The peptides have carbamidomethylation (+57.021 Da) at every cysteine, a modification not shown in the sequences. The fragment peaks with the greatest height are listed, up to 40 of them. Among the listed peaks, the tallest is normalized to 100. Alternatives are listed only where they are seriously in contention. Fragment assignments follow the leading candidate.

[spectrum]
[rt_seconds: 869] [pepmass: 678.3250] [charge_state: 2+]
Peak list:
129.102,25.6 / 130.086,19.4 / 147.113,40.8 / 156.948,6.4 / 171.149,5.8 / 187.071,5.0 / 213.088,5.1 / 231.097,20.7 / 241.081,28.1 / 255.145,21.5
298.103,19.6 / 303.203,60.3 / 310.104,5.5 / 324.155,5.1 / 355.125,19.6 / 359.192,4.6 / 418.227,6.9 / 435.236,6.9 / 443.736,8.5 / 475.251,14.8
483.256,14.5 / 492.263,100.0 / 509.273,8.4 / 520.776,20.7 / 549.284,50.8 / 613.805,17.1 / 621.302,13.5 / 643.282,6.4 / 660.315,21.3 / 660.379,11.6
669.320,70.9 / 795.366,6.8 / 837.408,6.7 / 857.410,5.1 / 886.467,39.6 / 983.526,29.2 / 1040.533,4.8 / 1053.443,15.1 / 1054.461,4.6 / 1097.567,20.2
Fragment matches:
- y1, 147.113
- y3, 303.203
- y4, 418.227
- y5, 475.251
- y7, 660.379
- y9, 886.467
- y9 2+, 443.736
- y10, 983.526
- y10 2+, 492.263
- y11, 1040.533
- y11 2+, 520.776
- y12, 1097.567
- y12 2+, 549.284
- y13 2+, 613.805
- b11, 1053.443
- y1-H2O, 129.102
- y1-NH3, 130.086
- y10-H2O 2+, 483.256
- b2-H2O, 241.081
- b3-H2O, 298.103
- b4-H2O, 355.125
- a2, 231.097
- precursor-H2O 2+, 669.320
- internal-EG, 187.071
- internal-PPE, 324.155
- internal-PPEGK, 509.273
Putative IDs:
1. EEGGPPEGKGDGVK 99%
Molecular formula: C56H90N16O23
Monoisotopic mass: 1354.6365 Da
Precursor mass error: -0.8 ppm
Intensity explained: 85%
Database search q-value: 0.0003
Protein match: Filensin (BFSP1, Q06002)
Taxon: Bos taurus

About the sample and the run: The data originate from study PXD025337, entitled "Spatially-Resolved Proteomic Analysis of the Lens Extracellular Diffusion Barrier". This sample is of Bos taurus origin. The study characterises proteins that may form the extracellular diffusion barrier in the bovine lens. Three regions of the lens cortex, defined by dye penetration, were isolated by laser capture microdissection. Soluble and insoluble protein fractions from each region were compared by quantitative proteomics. Experimental condition: material: lens cortex (laser capture microdissected). Proteolysis: trypsin. The instrument was Q Exactive Plus, and the fragmentation method was HCD.